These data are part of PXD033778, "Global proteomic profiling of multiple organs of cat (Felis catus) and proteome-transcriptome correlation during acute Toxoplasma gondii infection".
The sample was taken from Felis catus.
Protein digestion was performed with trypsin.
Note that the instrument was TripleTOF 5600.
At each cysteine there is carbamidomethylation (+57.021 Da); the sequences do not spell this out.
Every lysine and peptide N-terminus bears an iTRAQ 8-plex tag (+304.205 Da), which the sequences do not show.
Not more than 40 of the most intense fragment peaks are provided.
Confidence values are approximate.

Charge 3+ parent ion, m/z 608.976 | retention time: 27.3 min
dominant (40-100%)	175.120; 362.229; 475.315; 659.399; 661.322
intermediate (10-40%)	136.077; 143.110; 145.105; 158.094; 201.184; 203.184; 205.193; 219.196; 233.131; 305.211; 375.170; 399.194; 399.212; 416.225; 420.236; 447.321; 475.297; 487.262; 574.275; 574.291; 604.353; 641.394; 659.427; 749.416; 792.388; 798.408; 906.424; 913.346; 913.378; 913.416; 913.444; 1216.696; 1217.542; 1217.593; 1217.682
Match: GLPSPYNMSSAPGSR
Certainty: near certain, 99%
Chemical formula: C71[13C]7H125N22[15N]O25S
Theoretical neutral mass: 1823.9143 Da
Explained intensity: 55%
Backbone bonds with an ion: 9 of 14
Species: Felis catus
Precursor neutral mass: 1823.906 Da
Order taken from the database: P3-S4, P5-Y6, N7-M8, P12-S14
Explained peaks: 475.315 = b2; 362.229 = b1; 661.322 = y7; 175.120 = y1; 659.399 = b4; 641.394 = b4-H2O; 447.321 = a2; 416.225 = y4; 399.194 = y4-NH3; 136.077 = Imm-Y; 158.094 = y1-NH3; 574.291 = y6; 487.262 = y5; 305.211 = cleaved tag; 906.424 = y9